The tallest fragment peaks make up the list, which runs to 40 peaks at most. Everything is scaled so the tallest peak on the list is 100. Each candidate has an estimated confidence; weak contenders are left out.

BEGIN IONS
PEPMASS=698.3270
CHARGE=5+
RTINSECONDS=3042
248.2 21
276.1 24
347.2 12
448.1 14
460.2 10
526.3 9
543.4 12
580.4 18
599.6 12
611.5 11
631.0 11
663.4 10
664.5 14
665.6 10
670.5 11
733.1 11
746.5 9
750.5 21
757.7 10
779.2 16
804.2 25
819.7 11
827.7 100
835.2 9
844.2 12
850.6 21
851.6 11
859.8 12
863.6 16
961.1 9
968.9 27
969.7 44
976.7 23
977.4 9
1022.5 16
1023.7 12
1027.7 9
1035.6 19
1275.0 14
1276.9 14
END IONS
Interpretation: TC(pam)GDIPDLDHGDIKPSVPPYHHGDSVELSC(cam)R
Est. probability: 40%
Other possibilities: another sequence or form [60%]
Ions assigned:
m/z 664.5: y5
m/z 850.6: y7
m/z 1022.5: y9
m/z 580.4: y10++
m/z 779.2: y13++
m/z 827.7: y14++
m/z 968.9: y17++
m/z 976.7: y26+++
m/z 276.1: b2
m/z 448.1: b4
m/z 746.5: y6-NH3
m/z 543.4: b5-H2O
m/z 248.2: a2
m/z 851.6: y7 isotope
m/z 1023.7: y9 isotope

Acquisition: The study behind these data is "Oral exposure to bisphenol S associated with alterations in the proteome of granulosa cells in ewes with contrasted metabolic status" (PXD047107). Material from Ovis aries was analysed. Recorded for this sample: strain: Ile-de-France; material: granulosa cells from preovulatory follicles; fraction: gel band 1. enzyme=trypsin. These spectra were measured on LTQ Orbitrap Velos. Fragment m/z values are accurate only to about 0.5.